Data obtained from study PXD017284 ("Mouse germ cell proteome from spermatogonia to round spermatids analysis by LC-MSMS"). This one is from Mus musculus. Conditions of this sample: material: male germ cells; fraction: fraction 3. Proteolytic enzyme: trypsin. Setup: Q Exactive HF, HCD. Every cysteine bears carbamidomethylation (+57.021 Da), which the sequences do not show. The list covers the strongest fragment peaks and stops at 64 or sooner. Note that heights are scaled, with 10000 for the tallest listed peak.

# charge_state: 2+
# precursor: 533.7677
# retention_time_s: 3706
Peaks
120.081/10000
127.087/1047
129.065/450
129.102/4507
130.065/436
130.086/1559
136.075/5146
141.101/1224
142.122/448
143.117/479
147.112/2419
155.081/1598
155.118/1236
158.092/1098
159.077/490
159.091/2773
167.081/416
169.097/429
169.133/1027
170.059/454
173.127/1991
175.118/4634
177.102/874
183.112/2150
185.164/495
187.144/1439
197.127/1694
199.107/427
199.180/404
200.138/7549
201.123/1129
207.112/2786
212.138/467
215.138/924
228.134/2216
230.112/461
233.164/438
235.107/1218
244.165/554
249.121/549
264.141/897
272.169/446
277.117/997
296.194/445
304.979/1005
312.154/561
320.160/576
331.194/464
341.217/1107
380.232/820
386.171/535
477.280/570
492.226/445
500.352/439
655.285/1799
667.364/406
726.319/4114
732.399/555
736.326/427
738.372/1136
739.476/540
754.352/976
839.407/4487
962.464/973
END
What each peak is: 200.138: a2, 136.075: imm Y, 175.118: y1, 839.407: y7, 726.319: y6, 228.134: b2, 655.285: y5, 341.217: b3, 158.092: y1-NH3, 492.226: y4
ID: NLLAYMGER, 0.99
Formula: C46H75N13O14S
Calculated mass: 1065.5277 Da
Explained intensity: 35%
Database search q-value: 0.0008
Protein: UDP-glucuronosyltransferase 1A7 (Ugt1a7, Q6ZQM8)
Residues: 210-218
Species: Mus musculus
Neutral mass: 1065.521 Da
Order not fixed by the main ion series: N1-L2, M6-E8